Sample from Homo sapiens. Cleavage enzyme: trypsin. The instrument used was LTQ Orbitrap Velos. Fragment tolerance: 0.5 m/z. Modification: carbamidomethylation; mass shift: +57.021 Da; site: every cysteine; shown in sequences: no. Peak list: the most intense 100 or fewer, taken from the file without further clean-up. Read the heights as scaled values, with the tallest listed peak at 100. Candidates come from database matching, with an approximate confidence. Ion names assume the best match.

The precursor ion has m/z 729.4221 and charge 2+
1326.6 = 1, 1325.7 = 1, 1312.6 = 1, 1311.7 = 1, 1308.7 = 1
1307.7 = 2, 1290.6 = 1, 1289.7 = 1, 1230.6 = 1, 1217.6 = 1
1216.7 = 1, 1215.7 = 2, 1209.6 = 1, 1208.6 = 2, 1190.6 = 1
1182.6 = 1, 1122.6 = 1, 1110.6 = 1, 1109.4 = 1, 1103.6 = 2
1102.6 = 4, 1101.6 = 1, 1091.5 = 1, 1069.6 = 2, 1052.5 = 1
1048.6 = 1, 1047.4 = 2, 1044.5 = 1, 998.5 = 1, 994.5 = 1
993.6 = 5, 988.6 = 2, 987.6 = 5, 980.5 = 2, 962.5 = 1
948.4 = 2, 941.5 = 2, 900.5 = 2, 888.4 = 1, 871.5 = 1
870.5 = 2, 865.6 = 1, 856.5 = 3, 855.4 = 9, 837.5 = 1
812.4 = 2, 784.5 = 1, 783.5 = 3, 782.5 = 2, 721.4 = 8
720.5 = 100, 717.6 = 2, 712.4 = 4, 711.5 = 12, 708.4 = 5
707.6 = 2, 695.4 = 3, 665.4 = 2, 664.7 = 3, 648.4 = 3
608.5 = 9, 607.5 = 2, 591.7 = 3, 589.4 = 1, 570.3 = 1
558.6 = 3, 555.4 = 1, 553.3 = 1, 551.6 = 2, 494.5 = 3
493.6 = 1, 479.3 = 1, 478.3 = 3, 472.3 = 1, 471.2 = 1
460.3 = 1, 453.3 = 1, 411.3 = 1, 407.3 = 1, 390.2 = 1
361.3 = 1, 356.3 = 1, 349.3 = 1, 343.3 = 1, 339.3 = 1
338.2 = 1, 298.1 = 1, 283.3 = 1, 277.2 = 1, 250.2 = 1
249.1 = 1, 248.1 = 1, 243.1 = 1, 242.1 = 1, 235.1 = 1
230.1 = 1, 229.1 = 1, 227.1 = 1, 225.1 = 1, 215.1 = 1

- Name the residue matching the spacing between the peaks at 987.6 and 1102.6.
  Gap: 115.0 | Match: aspartate (D) | Residue mass: 115.0

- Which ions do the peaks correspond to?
  478.3 (y4), 708.4 (y6 +TE), 855.4 (y7 +F), 987.6 (y8 +K[Label:2H(4)]), 494.5 (y8++), 1102.6 (y9 +D), 1215.7 (y10 +L), 608.5 (y10++), 665.4 (y11++ +I), 720.5 (precursor-H2O++), 479.3 (y4 isotope), 856.5 (y7 isotope), 988.6 (y8 isotope), 1103.6 (y9 isotope), 1216.7 (y10 isotope)

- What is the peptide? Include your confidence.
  {"EILDK[Label:2H(4)]FTEEVVK[Label:2H(4)]": "99%"}